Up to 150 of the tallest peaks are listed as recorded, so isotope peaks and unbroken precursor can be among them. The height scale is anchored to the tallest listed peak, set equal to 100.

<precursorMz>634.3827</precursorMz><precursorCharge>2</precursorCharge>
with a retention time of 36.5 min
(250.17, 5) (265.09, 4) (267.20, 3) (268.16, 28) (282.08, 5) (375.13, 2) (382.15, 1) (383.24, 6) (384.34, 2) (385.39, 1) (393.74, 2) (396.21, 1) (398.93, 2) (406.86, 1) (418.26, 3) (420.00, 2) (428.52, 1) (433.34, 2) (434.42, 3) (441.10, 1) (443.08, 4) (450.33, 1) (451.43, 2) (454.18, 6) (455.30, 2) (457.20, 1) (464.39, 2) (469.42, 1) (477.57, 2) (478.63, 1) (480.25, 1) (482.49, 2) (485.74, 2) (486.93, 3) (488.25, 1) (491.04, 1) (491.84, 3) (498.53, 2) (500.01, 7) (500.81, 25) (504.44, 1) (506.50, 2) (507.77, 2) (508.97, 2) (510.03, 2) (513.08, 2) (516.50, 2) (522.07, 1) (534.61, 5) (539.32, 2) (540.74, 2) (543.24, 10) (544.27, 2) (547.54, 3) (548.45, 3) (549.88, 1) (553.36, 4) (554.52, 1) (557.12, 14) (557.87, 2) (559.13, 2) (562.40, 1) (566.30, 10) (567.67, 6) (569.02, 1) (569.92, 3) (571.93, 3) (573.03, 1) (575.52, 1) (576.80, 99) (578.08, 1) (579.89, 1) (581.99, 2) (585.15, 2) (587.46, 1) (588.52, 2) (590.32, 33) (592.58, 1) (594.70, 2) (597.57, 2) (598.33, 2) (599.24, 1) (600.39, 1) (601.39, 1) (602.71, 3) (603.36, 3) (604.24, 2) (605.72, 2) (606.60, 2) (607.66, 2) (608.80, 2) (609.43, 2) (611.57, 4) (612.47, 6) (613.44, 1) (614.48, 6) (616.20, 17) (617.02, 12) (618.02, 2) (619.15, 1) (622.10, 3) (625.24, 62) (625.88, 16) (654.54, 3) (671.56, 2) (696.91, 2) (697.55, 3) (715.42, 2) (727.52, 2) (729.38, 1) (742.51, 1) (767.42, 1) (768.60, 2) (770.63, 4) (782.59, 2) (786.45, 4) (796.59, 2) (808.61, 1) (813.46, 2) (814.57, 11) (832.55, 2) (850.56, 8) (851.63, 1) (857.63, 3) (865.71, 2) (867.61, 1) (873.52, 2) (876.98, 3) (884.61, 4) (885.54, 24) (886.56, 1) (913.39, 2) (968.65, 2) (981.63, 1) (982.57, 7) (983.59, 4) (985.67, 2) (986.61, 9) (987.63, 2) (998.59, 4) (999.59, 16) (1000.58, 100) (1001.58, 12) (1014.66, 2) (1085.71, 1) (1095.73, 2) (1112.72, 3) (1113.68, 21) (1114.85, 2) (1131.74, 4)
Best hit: DR(+10)K(+8)PVTVADLK(+8)
Certainty: 99%
Precursor mass error: +0.2 ppm; Matched intensity: 54%; Cleavages seen: 9 of 10; Taxon: Staphylococcus aureus; Precursor neutral mass: 1266.751 Da; Stretches of unproven order: P4-V5
Annotation:
268.16 y2
383.24 y3
553.36 y5
850.56 y8
986.61 y9
576.80 y10^2
282.08 b2
418.26 b3
614.48 b5
814.57 b7
885.54 b8
1000.58 b9
500.81 b9^2
1113.68 b10
265.09 b2-NH3
982.57 b9-H2O
1095.73 b10-H2O
625.24 prec-H2O^2
384.34 y3+i
554.52 y5+i
851.63 y8+i
886.56 b8+i
987.63 y9+i
1001.58 b9+i
1114.85 b10+i

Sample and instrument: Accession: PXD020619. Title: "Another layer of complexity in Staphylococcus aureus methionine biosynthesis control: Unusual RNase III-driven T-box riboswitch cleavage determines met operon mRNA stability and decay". organism=Staphylococcus aureus subsp. aureus str. Newman. The proteins underwent trypsin digestion. Fragmentation mode: CID. Low-resolution MS/MS; allow 0.5 m/z on fragment masses.